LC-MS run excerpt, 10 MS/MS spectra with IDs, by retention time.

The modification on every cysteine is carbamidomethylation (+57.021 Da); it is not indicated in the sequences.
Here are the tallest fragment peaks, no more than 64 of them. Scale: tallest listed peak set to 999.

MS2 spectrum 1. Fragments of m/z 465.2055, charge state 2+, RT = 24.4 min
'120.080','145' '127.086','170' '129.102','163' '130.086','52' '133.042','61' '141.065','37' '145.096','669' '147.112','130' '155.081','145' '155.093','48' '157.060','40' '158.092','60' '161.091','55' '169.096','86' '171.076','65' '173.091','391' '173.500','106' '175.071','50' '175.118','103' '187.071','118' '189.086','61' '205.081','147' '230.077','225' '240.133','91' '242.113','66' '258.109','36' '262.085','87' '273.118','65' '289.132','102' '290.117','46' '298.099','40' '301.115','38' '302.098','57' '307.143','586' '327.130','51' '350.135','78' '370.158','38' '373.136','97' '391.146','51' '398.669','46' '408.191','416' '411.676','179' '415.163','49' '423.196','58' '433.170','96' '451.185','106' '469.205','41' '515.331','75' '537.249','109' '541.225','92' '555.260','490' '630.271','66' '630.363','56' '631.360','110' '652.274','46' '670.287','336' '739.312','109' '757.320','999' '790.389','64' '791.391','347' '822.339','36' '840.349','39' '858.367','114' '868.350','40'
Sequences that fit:
  ATSDFTCK	0.99
Modified residues: only the fixed ones
Neutral mass: 928.396 Da
Explained peaks:
* 147.11 = y1
* 307.14 = y2
* 408.19 = y3
* 555.26 = y4
* 670.29 = y5
* 757.32 = y6
* 858.37 = y7
* 173.09 = b2
* 129.10 = y1-H2O
* 130.09 = y1-NH3
* 289.13 = y2-H2O
* 290.12 = y2-NH3
* 537.25 = y4-H2O
* 652.27 = y5-H2O
* 327.13 = y5-NH3^2+
* 739.31 = y6-H2O
* 370.16 = y6-H2O^2+
* 840.35 = y7-H2O
* 155.08 = b2-H2O
* 242.11 = b3-H2O
* 145.10 = a2
* 161.09 = internal TS-CO
* 171.08 = internal TS-H2O
* 189.09 = internal TS
* 262.09 = internal TC
* 350.14 = internal SDF
* 451.19 = internal TSDF
* 120.08 = imm. F
* 133.04 = imm. C(cam)

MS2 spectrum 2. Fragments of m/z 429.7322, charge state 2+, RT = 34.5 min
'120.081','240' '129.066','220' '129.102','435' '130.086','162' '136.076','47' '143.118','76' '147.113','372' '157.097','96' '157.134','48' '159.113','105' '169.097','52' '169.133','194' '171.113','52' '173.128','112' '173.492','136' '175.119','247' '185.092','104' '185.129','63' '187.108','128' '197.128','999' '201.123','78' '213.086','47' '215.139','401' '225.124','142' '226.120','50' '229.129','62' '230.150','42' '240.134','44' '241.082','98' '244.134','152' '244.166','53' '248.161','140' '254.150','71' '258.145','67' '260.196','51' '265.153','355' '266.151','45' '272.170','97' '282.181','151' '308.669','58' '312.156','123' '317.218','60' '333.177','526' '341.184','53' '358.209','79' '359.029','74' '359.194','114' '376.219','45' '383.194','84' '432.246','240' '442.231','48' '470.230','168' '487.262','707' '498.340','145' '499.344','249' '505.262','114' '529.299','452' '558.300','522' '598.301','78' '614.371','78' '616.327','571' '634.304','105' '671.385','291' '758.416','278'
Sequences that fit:
  EISPVGEK	0.99
Modified residues: none
Neutral mass: 857.450 Da
Explained peaks:
* 147.11 = y1
* 333.18 = y3
* 432.25 = y4
* 529.30 = y5
* 265.15 = y5^2+
* 616.33 = y6
* 308.67 = y6^2+
* 129.10 = y1-H2O
* 130.09 = y1-NH3
* 258.15 = y2-H2O
* 225.12 = b2-H2O
* 312.16 = b3-H2O
* 215.14 = a2
* 254.15 = internal PVG
* 341.18 = internal SPVG
* 383.19 = internal PVGE
Further peaks fit a co-eluting peptide: VSIAPSQR, charge 2, m/z 429.25; its peaks: y1 175.12, b2 187.11, y4 487.26, y5 558.30, y6 671.39, y7 758.42

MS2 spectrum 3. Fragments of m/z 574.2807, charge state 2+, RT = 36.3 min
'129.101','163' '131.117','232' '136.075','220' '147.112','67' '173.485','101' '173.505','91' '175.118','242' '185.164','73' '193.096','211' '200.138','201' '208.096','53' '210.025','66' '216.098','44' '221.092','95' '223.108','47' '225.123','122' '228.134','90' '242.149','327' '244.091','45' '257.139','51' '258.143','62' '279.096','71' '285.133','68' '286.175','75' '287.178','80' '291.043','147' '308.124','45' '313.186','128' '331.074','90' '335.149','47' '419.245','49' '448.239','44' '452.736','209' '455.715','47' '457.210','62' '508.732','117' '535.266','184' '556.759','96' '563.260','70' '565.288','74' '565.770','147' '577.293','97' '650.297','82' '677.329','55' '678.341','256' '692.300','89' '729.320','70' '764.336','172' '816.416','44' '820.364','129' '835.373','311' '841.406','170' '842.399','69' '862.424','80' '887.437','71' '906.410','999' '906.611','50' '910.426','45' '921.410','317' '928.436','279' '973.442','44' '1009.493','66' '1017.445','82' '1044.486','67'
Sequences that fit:
  LQAANDSICR	0.99
Modified residues: only the fixed ones
Neutral mass: 1146.547 Da
Explained peaks:
* 175.12 = y1
* 335.15 = y2
* 448.24 = y3
* 535.27 = y4
* 650.30 = y5
* 764.34 = y6
* 835.37 = y7
* 906.41 = y8
* 242.15 = b2
* 313.19 = b3
* 973.44 = b9
* 1017.45 = y9-NH3
* 508.73 = y9-H2O^2+
* 225.12 = b2-NH3
* 565.77 = precursor-NH3^2+
Further peaks fit a co-eluting peptide: NLTQEEMQR, charge 2, m/z 574.77; its peaks: b2 228.13, y4 563.26, y5 692.30, y6 820.36, y7 921.41

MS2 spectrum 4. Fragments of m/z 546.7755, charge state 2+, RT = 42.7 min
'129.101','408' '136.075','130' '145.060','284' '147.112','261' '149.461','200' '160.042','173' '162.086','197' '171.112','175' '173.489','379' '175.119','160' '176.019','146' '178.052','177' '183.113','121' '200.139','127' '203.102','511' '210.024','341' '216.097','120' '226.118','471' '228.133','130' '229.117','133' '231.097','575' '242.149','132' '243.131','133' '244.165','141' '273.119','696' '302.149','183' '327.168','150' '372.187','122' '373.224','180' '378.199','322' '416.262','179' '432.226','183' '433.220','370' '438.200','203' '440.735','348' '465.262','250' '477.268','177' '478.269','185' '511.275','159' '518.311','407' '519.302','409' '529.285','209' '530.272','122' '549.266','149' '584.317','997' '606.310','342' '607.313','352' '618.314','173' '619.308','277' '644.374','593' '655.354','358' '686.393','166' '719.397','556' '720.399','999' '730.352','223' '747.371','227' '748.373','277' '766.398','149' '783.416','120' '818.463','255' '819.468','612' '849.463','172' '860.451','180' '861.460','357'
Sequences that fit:
  [Gln->pyro-Glu]-QTPQAPQSPR	0.90
Modified residues: cyclisation to pyroglutamate on the N-terminus
Neutral mass: 1091.536 Da
Explained peaks:
* 175.12 = y1
* 584.32 = y5
* 655.35 = y6
* 783.42 = y7
* 440.74 = y8^2+
* 438.20 = b4
* 432.23 = y8-NH3^2+
Further peaks fit a co-eluting peptide: SGQVLEVSGSK, charge 2, m/z 545.79; its peaks: b2 145.06, y1 147.11, b3 273.12, b4 372.19, y4 378.20, y5 477.27, y6 606.31, y7 719.40, y8 818.46

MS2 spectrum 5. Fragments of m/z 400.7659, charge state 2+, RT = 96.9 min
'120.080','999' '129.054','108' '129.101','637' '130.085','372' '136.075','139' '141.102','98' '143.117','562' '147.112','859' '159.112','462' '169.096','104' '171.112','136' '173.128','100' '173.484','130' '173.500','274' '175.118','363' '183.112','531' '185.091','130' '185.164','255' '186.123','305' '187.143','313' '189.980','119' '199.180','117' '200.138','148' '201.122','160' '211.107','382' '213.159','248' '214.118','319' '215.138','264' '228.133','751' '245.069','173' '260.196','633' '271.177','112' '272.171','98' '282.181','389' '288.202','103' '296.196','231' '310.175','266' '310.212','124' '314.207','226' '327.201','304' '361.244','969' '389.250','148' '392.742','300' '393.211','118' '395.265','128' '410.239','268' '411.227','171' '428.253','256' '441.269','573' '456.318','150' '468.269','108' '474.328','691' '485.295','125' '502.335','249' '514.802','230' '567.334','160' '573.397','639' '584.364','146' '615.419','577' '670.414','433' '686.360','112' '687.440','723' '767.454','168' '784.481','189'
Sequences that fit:
  LNVLTLK	0.99
Modified residues: none
Neutral mass: 799.517 Da
Explained peaks:
* 147.11 = y1
* 260.20 = y2
* 361.24 = y3
* 474.33 = y4
* 573.40 = y5
* 687.44 = y6
* 228.13 = b2
* 327.20 = b3
* 129.10 = y1-H2O
* 130.09 = y1-NH3
* 456.32 = y4-H2O
* 670.41 = y6-NH3
* 211.11 = b2-NH3
* 310.18 = b3-NH3
* 200.14 = a2
* 296.20 = internal VLT-H2O
* 314.21 = internal VLT
* 428.25 = internal NVLT

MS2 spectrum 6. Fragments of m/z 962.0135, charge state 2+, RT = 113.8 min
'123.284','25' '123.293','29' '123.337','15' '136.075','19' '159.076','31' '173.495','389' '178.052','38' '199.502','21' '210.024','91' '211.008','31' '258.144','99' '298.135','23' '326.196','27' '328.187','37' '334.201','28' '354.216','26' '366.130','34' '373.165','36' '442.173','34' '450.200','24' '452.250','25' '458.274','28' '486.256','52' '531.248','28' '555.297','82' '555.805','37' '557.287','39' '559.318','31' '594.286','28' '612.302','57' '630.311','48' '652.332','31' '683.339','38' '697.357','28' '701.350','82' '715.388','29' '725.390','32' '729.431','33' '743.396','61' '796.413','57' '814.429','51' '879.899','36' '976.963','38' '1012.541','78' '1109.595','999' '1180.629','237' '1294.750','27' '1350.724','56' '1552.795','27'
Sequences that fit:
  SAVLDSGLAPPGEAVTSPVR	0.99
Modified residues: none
Neutral mass: 1922.012 Da
Explained peaks:
* 458.27 = y4
* 559.32 = y5
* 729.43 = y7
* 1012.54 = y10
* 1109.60 = y11
* 555.30 = y11^2+
* 1180.63 = y12
* 1350.72 = y14
* 159.08 = b2
* 258.14 = b3
* 486.26 = b5
* 630.31 = b7
* 743.40 = b8
* 814.43 = b9
* 1552.80 = b17
* 354.22 = y3-NH3
* 612.30 = b7-H2O
* 725.39 = b8-H2O
* 796.41 = b9-H2O
* 328.19 = internal VLD

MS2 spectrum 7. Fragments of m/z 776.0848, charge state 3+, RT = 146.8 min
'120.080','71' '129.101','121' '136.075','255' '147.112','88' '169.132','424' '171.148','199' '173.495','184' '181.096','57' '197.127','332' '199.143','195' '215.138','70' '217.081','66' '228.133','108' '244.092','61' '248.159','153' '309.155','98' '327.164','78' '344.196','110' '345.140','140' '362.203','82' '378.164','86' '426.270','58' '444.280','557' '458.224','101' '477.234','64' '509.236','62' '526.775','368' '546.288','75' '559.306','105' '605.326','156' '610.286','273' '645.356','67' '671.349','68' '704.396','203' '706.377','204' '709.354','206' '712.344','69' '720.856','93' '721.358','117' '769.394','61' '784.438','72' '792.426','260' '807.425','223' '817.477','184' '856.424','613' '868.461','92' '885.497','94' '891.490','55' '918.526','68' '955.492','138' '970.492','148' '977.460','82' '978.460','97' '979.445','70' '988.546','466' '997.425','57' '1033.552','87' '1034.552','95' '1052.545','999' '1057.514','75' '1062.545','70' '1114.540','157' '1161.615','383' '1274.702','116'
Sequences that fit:
  VKDVYVITDQIPVFVTM[Oxidation]SQK	0.99
Modified residues: oxidation on M17
Neutral mass: 2325.233 Da
Explained peaks:
* 147.11 = y1
* 362.20 = y3
* 509.24 = y4
* 610.29 = y5
* 709.35 = y6
* 856.42 = y7
* 955.49 = y8
* 1052.55 = y9
* 526.78 = y9^2+
* 605.33 = b5
* 704.40 = b6
* 817.48 = b7
* 918.53 = b8
* 1033.55 = b9
* 1161.62 = b10
* 1274.70 = b11
* 129.10 = y1-H2O
* 344.20 = y3-H2O
* 546.29 = y5-CH4SO
* 645.36 = y6-CH4SO
* 792.43 = y7-CH4SO
* 891.49 = y8-CH4SO
* 988.55 = y9-CH4SO
* 169.13 = internal PV-CO
* 197.13 = internal PV
* 215.14 = internal IT
* 217.08 = internal TD
* 244.09 = internal DQ
* 345.14 = internal TDQ
* 378.16 = internal DVY
* 458.22 = internal ITDQ
* 477.23 = internal DVYV
* 120.08 = imm. F
* 136.08 = imm. Y
* 1034.55 = b9 13C

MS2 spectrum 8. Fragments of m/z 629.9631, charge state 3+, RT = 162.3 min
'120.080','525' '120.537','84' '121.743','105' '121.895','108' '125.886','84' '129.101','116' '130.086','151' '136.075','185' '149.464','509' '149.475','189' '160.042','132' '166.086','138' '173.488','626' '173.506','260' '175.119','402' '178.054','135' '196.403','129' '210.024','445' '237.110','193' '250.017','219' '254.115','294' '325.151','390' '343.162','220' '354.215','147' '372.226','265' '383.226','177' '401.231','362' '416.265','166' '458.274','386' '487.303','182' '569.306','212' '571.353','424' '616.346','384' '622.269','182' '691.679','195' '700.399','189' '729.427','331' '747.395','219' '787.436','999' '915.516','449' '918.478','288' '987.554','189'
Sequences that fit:
  SCQFVSNFMSELSPVR	0.90
Modified residues: only the fixed ones
Neutral mass: 1886.867 Da
Explained peaks:
* 175.12 = y1
* 458.27 = y4
* 571.35 = y5
* 700.40 = y6
* 787.44 = y7
* 918.48 = y8
* 622.27 = b5
* 354.22 = y3-NH3
* 120.08 = imm. F

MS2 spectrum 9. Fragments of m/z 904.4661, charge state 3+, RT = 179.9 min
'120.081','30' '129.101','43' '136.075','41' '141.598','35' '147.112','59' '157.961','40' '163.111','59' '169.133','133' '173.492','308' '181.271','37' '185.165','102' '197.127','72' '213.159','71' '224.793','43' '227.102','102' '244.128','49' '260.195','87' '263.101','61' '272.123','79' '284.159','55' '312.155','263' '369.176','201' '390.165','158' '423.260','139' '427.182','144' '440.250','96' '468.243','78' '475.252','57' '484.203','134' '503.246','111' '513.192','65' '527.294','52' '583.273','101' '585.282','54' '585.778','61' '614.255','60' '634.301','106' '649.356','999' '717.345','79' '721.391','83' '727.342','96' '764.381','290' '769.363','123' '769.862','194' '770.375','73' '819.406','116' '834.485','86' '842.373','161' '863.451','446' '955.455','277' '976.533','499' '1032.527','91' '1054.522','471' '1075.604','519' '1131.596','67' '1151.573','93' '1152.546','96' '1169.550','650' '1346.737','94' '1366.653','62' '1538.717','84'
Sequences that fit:
  DFVDHIDLVDPVDGVVLVDPEYLK	0.99
Modified residues: none
Neutral mass: 2710.376 Da
Explained peaks:
* 147.11 = y1
* 260.20 = y2
* 423.26 = y3
* 649.36 = y5
* 764.38 = y6
* 863.45 = y7
* 976.53 = y8
* 1075.60 = y9
* 1346.74 = y12
* 263.10 = b2
* 614.26 = b5
* 727.34 = b6
* 842.37 = b7
* 955.46 = b8
* 1054.52 = b9
* 1169.55 = b10
* 585.28 = b10^2+
* 769.36 = b14^2+
* 129.10 = y1-H2O
* 169.13 = internal PV-CO
* 185.17 = internal LV-CO
* 197.13 = internal PV
* 213.16 = internal LV
* 227.10 = internal PE
* 272.12 = internal VDG
* 312.16 = internal VDP
* 369.18 = internal PVDG
* 390.17 = internal PEY
* 427.18 = internal DPVD
* 468.24 = internal PVDGV
* 503.25 = internal PEYL
* 120.08 = imm. F
* 136.08 = imm. Y
* 769.86 = b14^2+ 13C

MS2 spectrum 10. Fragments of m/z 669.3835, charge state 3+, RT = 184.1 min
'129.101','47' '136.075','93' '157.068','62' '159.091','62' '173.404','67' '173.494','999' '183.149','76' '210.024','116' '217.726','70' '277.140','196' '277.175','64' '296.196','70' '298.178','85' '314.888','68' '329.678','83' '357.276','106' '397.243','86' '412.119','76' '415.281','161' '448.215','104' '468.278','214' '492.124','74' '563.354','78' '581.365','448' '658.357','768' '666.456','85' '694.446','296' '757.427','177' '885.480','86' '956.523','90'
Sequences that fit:
  SPLVAIIIQDAQVPLWDK	0.99
Modified residues: none
Neutral mass: 2005.129 Da
Explained peaks:
* 448.22 = y3
* 658.36 = y5
* 329.68 = y5^2+
* 757.43 = y6
* 885.48 = y7
* 956.52 = y8
* 298.18 = b3
* 397.24 = b4
* 468.28 = b5
* 581.37 = b6
* 694.45 = b7
* 129.10 = y1-H2O
* 563.35 = b6-H2O
* 666.46 = a7
* 159.09 = imm. W

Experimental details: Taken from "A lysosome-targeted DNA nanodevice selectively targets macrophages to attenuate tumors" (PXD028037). The biological material was derived from Mus musculus. Cells lysed in 4% sodium deoxycholate, reduced with DTT, alkylated with iodoacetamide, trypsin digested overnight, SDC removed by TFA precipitation, desalted on Oasis HLB µElution plate; LC-MS/MS on Orbitrap Fusion Lumos. Digestion enzyme: trypsin. How were the spectra acquired? On Orbitrap Fusion Lumos, using HCD.